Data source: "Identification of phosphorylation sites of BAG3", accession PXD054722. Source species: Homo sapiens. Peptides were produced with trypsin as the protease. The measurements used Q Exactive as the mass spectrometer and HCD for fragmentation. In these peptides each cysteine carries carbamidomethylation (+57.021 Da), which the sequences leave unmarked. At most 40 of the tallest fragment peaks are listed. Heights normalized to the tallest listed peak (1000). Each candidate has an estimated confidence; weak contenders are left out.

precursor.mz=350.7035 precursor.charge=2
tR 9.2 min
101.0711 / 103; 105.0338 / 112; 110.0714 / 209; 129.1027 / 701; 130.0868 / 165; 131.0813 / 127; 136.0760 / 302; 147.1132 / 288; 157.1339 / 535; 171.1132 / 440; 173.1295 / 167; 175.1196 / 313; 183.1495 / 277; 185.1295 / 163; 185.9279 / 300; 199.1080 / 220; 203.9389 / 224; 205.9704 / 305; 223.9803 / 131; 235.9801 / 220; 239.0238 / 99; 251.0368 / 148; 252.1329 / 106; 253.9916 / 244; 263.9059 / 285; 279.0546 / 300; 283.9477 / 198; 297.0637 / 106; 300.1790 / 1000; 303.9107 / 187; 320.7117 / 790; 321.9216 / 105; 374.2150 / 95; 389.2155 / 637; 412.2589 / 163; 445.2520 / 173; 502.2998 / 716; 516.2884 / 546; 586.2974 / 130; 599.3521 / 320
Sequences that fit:
1) TPLGGQK: fairly confident
Chemical formula: C30H53N9O10
Theoretical neutral mass: 699.3915 Da
Precursor error: +1.3 ppm
Intensity explained: 39%
Bond coverage: 4 of 6
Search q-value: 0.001
Organism: Homo sapiens
Order not shown by the fragments: G4-Q6
Fragment annotation: 147.11 -> y1+ | 389.22 -> y4+ | 502.30 -> y5+ | 599.35 -> y6+ | 300.18 -> y6++ | 199.11 -> b2+ | 129.10 -> y1-H2O+ | 130.09 -> y1-NH3+ | 171.11 -> a2+ | 101.07 -> Q immonium